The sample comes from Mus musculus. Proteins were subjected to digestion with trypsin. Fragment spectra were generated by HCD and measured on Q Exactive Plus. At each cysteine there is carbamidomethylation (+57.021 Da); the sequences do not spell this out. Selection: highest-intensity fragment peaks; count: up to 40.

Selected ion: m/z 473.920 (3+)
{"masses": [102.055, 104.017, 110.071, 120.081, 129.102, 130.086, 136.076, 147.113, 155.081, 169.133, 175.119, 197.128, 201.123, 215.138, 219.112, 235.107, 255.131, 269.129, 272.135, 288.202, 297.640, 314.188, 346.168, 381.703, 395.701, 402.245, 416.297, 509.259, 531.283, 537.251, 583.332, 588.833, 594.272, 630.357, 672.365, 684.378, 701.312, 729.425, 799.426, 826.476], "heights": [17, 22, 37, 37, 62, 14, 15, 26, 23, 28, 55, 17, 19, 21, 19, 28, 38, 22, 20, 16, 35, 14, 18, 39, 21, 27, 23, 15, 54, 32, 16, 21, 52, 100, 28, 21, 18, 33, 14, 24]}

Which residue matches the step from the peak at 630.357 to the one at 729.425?
The gap is 99.068, which matches valine (V), residue mass 99.068.

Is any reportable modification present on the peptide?
No, none.

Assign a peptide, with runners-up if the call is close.
DRQHGPVVELNR
Posterior probability: 0.99
Next best: none

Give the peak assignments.
imm E	102.055
imm H	110.071
GP internal	155.081
PV-CO internal	169.133
y1	175.119
PV internal	197.128
b4²⁺	269.129
b2	272.135
b5²⁺	297.640
b6²⁺	346.168
b7²⁺	395.701
y3	402.245
a4	509.259
y4	531.283
b4	537.251
b5	594.272
y5	630.357
y6	729.425
y7	826.476

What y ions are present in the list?
y1, y3, y4, y5, y6 and y7.

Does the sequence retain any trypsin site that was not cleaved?
Missed cleavages: 1; C-terminal to R2.

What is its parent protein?
E3 ubiquitin-protein ligase HERC2 (Herc2, Q4U2R1), residues 4413 to 4424 (not unique: other genes encoding it, 1).

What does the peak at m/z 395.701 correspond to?
The peak at m/z 395.701 belongs to b7²⁺, i.e. the first 7 residues (DRQHGPV), charge 2+.